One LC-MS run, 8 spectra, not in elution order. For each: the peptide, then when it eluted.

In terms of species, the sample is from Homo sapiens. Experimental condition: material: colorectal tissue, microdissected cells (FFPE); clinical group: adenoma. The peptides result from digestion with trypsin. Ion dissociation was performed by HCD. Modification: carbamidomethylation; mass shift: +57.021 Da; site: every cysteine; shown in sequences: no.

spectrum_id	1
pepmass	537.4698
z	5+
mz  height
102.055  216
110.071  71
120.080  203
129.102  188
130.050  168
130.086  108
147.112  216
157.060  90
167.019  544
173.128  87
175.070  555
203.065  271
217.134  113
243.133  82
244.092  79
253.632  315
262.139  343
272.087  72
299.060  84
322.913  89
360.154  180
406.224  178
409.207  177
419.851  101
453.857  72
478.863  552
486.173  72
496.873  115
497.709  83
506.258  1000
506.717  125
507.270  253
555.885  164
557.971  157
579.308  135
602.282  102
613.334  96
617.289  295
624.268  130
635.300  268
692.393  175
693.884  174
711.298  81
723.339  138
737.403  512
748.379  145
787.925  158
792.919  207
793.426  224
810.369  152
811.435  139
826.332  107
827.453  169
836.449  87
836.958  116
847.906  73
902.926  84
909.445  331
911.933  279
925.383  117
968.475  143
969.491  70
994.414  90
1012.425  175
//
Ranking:
#1 DSSGQHVDVSPTSQRLQLLEPFDK | 0.99
Annotation: {"y1": 147.112, "y2": 262.139, "y3": 409.207, "y4": 506.258, "y4²⁺": 253.632, "y5": 635.300, "y6": 748.379, "y11²⁺": 693.884, "y12²⁺": 737.403, "y13²⁺": 787.925, "y14²⁺": 836.449, "y14³⁺": 557.971, "b2": 203.065, "b7": 711.298, "b8": 826.332, "b10": 1012.425, "b10²⁺": 506.717, "b16²⁺": 847.906, "b17²⁺": 911.933, "b18²⁺": 968.475, "y1-H2O": 129.102, "y1-NH3": 130.086, "y5-H2O": 617.289, "y14-H2O²⁺": 827.453, "b3-H2O": 272.087, "b10-H2O": 994.414, "b10-H2O²⁺": 497.709, "b17-H2O²⁺": 902.926, "a2": 175.070, "internal LE": 243.133, "internal PFD": 360.154, "E immonium": 102.055, "H immonium": 110.071, "F immonium": 120.080, "y14²⁺+i": 836.958}
Elution time: 152.1 minutes

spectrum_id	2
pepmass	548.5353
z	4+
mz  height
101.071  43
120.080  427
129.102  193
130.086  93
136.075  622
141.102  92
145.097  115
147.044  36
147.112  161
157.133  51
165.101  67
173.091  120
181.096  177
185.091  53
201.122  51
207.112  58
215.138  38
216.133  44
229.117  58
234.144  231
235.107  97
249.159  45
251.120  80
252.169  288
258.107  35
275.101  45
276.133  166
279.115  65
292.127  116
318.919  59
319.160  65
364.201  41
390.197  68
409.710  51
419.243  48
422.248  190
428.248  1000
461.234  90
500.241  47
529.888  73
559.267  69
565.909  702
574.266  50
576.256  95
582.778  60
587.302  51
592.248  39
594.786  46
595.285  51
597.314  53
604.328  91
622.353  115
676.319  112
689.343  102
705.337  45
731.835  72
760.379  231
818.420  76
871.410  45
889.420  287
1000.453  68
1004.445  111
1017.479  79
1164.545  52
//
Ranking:
#1 (ac)-VKQIESKTAFQEALDAAGDK | 0.99
Annotation: {"y1": 147.112, "y3": 319.160, "y4": 390.197, "y5": 461.234, "y6": 576.256, "y7": 689.343, "y8": 760.379, "y9": 889.420, "y10": 1017.479, "y11": 1164.545, "y11²⁺": 582.778, "b6²⁺": 364.201, "b7²⁺": 428.248, "y1-H2O": 129.102, "y1-NH3": 130.086, "y9-H2O": 871.410, "y10-NH3": 1000.453, "y10-H2O²⁺": 500.241, "y11-NH3²⁺": 574.266, "b2-H2O": 252.169, "b5-H2O": 622.353, "b7-H2O²⁺": 419.243, "internal TA-CO": 145.097, "internal TA": 173.091, "internal LD-CO": 201.122, "internal SK": 216.133, "internal LD": 229.117, "internal QE": 258.107, "internal FQ": 276.133, "Q immonium": 101.071, "F immonium": 120.080}
Elution time: 114.8 minutes

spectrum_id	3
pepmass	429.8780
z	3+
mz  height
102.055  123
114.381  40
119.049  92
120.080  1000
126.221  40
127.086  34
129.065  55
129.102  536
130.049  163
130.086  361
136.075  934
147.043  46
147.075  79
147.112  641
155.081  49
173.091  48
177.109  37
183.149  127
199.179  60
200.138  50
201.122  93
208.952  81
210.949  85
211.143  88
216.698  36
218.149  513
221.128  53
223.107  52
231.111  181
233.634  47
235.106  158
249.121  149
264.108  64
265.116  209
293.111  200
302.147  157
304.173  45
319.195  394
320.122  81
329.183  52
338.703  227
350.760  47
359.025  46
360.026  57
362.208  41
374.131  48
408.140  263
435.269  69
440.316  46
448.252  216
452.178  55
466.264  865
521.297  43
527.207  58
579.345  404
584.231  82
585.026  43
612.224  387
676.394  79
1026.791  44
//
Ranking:
#1 YEDFGPLFTAK | 0.99
Annotation: {"y1": 147.112, "y2": 218.149, "y3": 319.195, "y4": 466.264, "y4²⁺": 233.634, "y5": 579.345, "y6": 676.394, "y6²⁺": 338.703, "b2": 293.111, "b3": 408.140, "b5": 612.224, "y1-H2O": 129.102, "y1-NH3": 130.086, "y2-H2O": 200.138, "y2-NH3": 201.122, "y4-H2O": 448.252, "a2": 265.116, "a5": 584.231, "internal GP-CO": 127.086, "internal GP": 155.081, "internal TA": 173.091, "internal PL-CO": 183.149, "internal PL": 211.143, "internal FT-CO": 221.128, "internal FT-H2O": 231.111, "internal FT": 249.121, "internal FGP": 302.147, "internal DFG": 320.122, "internal LFT": 362.208, "E immonium": 102.055, "F immonium": 120.080, "Y immonium": 136.075}
Elution time: 147.6 minutes

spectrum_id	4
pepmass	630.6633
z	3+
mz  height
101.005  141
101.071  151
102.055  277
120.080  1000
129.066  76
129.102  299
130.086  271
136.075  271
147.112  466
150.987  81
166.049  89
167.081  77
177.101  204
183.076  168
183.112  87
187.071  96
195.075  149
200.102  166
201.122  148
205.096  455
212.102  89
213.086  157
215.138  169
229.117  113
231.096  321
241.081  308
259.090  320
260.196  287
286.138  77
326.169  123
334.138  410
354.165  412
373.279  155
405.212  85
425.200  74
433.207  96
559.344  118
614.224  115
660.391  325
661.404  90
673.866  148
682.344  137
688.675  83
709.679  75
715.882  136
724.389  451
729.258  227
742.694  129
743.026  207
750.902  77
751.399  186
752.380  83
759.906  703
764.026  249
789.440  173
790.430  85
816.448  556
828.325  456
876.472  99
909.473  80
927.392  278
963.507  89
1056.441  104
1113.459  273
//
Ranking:
#1 EELATRLNSSETADLLK | 0.99
Annotation: {"y1": 147.112, "y2": 260.196, "y3": 373.279, "y5": 559.344, "y6": 660.391, "y7": 789.440, "y8": 876.472, "y12²⁺": 673.866, "y13²⁺": 724.389, "y14²⁺": 759.906, "y15²⁺": 816.448, "b2": 259.090, "y1-H2O": 129.102, "y1-NH3": 130.086, "y13-NH3²⁺": 715.882, "y14-H2O²⁺": 750.902, "y14-NH3²⁺": 751.399, "b2-H2O": 241.081, "b3-H2O": 354.165, "b4-H2O": 425.200, "b6-H2O": 682.344, "b8-H2O": 909.473, "a1": 102.055, "a2": 231.096, "internal AD": 187.071, "internal DL-CO": 201.122, "internal DL": 229.117}
Elution time: 122.9 minutes

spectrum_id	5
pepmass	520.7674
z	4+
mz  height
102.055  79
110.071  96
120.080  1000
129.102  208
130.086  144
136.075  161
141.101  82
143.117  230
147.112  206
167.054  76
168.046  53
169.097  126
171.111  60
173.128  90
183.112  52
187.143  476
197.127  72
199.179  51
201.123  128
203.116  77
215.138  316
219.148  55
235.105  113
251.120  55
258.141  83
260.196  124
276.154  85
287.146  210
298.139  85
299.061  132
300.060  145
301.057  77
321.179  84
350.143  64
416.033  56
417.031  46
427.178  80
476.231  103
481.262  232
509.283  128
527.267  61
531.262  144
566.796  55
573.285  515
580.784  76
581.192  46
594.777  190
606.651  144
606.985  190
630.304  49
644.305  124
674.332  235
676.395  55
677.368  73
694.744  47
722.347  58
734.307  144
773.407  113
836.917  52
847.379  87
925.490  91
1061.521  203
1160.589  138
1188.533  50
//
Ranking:
#1 TLLPHDPTADVFVTPAEEK | 0.99
Annotation: {"y1": 147.112, "y2": 276.154, "y4": 476.231, "y5": 573.285, "y5²⁺": 287.146, "y6": 674.332, "y7": 773.407, "b2": 215.138, "b10": 1061.521, "b10²⁺": 531.262, "b11": 1160.589, "y1-H2O": 129.102, "y1-NH3": 130.086, "y2-H2O": 258.141, "b2-H2O": 197.127, "a2": 187.143, "internal PA-CO": 141.101, "internal PA": 169.097, "internal VT-CO": 173.128, "internal VT-H2O": 183.112, "internal VT": 201.123, "internal PAE": 298.139, "internal PHD": 350.143, "internal PAEE": 427.178, "E immonium": 102.055, "H immonium": 110.071, "F immonium": 120.080}
Elution time: 148.3 minutes

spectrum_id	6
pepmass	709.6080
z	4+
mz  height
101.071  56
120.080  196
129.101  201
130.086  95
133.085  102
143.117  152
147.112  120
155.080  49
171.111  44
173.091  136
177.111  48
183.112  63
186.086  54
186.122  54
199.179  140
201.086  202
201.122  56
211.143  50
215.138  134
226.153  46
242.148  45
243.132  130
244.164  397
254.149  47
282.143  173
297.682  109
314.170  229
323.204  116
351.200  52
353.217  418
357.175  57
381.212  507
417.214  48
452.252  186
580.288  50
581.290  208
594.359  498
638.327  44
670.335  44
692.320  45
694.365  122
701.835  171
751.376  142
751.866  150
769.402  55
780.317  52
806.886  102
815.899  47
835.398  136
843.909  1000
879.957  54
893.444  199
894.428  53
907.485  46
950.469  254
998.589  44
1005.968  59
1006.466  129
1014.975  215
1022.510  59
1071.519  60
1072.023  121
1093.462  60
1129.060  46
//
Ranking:
#1 (pyro)-QVAVAELLENVGQVNEHDGGAQPGPVPK | 0.99
Annotation: {"y1": 147.112, "y2": 244.164, "y6": 594.359, "y6²⁺": 297.682, "y10": 907.485, "y11": 1022.510, "y12²⁺": 580.288, "y14²⁺": 701.835, "y15²⁺": 751.376, "y17²⁺": 843.909, "y18²⁺": 893.444, "y19²⁺": 950.469, "y20²⁺": 1014.975, "y21²⁺": 1071.519, "b3": 282.143, "b4": 381.212, "b5": 452.252, "b6": 581.290, "b7": 694.365, "y1-H2O": 129.101, "y1-NH3": 130.086, "y2-H2O": 226.153, "y16-NH3²⁺": 806.886, "y17-NH3²⁺": 835.398, "y20-H2O²⁺": 1005.968, "y20-NH3²⁺": 1006.466, "a2": 183.112, "a3": 254.149, "a4": 353.217, "internal VA-CO": 143.117, "internal PG": 155.080, "internal VA": 171.111, "internal AE-CO": 173.091, "internal GQ": 186.086, "internal AE": 201.086, "internal EL-CO": 215.138, "internal AVA": 242.148, "internal EL": 243.132, "internal AEL": 314.170, "internal PGPV": 351.200, "internal LEN": 357.175, "Q immonium": 101.071, "y21²⁺+i": 1072.023}
Elution time: 209.3 minutes

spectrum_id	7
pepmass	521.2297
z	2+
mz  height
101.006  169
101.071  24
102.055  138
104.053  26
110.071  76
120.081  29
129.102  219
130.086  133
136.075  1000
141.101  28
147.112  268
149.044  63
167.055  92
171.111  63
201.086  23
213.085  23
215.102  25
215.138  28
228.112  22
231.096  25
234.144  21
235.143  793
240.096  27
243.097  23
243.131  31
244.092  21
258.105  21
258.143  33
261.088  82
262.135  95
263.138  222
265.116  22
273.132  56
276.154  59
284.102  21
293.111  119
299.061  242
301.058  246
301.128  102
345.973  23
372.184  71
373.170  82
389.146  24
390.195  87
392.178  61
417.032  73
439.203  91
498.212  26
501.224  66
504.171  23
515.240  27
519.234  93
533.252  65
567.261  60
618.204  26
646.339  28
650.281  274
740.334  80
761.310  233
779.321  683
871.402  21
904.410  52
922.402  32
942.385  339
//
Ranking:
#1 VYEMEQDK | 0.99
Annotation: {"y1": 147.112, "y2": 262.135, "y3": 390.195, "y4": 519.234, "y5": 650.281, "y6": 779.321, "y7": 942.385, "b2": 263.138, "b3": 392.178, "y1-H2O": 129.102, "y1-NH3": 130.086, "y3-H2O": 372.184, "y3-NH3": 373.170, "y4-H2O": 501.224, "y6-H2O": 761.310, "a2": 235.143, "internal EQ-H2O": 240.096, "internal QD": 244.092, "internal EQ": 258.105, "internal EM": 261.088, "internal YE-CO": 265.116, "internal YE": 293.111, "internal MEQ": 389.146, "internal MEQD": 504.171, "Q immonium": 101.071, "E immonium": 102.055, "M immonium": 104.053, "Y immonium": 136.075}
Elution time: 38.2 minutes

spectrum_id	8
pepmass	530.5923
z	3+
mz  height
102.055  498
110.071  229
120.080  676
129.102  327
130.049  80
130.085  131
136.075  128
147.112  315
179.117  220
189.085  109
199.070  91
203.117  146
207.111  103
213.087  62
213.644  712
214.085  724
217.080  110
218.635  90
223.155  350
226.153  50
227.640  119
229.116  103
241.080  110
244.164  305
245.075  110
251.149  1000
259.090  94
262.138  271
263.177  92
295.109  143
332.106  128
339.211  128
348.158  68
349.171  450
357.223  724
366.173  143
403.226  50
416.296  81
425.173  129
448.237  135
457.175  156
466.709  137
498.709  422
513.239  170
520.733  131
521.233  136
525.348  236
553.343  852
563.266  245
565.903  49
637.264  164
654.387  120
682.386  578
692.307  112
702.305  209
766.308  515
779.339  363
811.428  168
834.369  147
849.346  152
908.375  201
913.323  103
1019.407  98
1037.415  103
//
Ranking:
#1 RISPVEESEDVSN(deam)K | 0.99
Annotation: {"y1": 147.112, "y2": 262.138, "y3": 349.171, "y4": 448.237, "y5": 563.266, "y6": 692.307, "y7": 779.339, "y8": 908.375, "y9": 1037.415, "b3": 357.223, "b3²⁺": 179.117, "b4²⁺": 227.640, "b5": 553.343, "b6": 682.386, "b7": 811.428, "y1-H2O": 129.102, "y1-NH3": 130.085, "y9-H2O": 1019.407, "b3-H2O": 339.211, "b4-H2O²⁺": 218.635, "a5": 525.348, "a6": 654.387, "internal SED": 332.106, "E immonium": 102.055}
Elution time: 55.3 minutes